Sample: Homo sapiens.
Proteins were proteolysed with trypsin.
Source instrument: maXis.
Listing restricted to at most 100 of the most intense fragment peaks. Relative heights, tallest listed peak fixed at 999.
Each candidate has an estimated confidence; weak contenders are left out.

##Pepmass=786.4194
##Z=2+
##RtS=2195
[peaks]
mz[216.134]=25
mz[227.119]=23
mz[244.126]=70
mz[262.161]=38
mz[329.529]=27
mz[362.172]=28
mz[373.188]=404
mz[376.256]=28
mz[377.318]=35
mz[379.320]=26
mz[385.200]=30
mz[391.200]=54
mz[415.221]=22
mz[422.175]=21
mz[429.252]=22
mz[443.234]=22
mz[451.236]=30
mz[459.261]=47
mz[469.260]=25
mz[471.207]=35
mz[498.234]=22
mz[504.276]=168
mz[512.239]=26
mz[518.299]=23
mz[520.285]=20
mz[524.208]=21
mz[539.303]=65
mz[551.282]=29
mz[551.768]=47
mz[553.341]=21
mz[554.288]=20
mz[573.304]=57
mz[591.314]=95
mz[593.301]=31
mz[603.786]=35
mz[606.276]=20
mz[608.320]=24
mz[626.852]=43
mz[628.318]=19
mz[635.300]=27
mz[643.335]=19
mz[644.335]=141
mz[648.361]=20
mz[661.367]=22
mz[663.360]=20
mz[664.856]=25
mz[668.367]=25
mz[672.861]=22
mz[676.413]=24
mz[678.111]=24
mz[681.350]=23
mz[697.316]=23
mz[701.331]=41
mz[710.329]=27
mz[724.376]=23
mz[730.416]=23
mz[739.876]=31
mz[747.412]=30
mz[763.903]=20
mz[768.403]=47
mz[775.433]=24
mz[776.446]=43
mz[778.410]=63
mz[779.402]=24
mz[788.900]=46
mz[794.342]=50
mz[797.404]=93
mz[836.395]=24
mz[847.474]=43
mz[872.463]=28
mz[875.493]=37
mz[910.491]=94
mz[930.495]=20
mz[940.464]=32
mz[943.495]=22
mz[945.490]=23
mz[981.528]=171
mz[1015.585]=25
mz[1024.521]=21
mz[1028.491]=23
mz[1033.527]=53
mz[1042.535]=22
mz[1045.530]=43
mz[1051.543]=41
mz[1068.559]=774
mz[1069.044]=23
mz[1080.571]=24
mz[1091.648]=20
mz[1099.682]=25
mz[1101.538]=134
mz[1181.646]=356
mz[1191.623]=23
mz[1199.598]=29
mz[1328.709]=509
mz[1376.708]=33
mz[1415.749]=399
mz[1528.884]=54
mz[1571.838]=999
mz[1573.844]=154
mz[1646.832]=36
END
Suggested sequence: (cam)-VSFLSALEEYTKK - 0.80
Observed mass: 1570.824 Da
Peaks accounted for: 376.256 y3; 668.367 y5; 797.404 y6; 910.491 y7; 981.528 y8; 1068.559 y9; 1181.646 y10; 1328.709 y11; 664.856 y11 2+; 1415.749 y12; 244.126 b2; 391.200 b3; 504.276 b4; 591.314 b5; 775.433 b7; 1033.527 b9; 779.402 y6-H2O; 1051.543 y9-NH3; 373.188 b3-H2O; 573.304 b5-H2O; 644.335 b6-H2O; 216.134 a2; 1571.838 precursor